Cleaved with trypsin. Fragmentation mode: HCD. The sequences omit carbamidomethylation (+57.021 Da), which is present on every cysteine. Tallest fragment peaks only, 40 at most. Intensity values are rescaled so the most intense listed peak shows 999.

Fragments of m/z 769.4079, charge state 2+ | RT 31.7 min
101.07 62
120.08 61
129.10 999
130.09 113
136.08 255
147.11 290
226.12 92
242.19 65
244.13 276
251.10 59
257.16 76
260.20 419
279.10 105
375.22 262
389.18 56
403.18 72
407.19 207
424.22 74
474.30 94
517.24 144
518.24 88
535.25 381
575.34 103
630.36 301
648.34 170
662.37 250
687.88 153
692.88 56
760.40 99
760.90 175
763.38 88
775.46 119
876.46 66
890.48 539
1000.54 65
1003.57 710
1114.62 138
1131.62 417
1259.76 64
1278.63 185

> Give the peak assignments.
147.11,y1 +K
260.20,y2 +L
375.22,y3 +D
474.30,y4 +V
575.34,y5 +T
662.37,y6 +S
775.46,y7 +L
890.48,y8 +D
1003.57,y9 +I
1131.62,y10 +Q
630.36,y11^2 +K
687.88,y12^2 +D
279.10,b2 +YD
407.19,b3 +K
535.25,b4 +Q
648.34,b5 +I
1278.63,b11
129.10,y1-18
130.09,y1-17
242.19,y2-18
1114.62,y10-17
389.18,b3-18
517.24,b4-18
251.10,a2
760.40,precursor-18^2
760.90,precursor-17^2
244.13,internal DK
257.16,internal KQ
403.18,internal STVD
101.07,imm(Q)
136.08,imm(Y)

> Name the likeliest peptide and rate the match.
YDKQIDLSTVDLK (very high, 99%)

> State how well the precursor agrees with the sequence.
The mass error is -1.5 ppm, as the calculated m/z is 769.4090.

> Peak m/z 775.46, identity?
It is y7 at m/z 775.46: the last 7 residues (LSTVDLK), charge 1+.

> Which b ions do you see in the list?
b2, b3, b4, b5 and b11.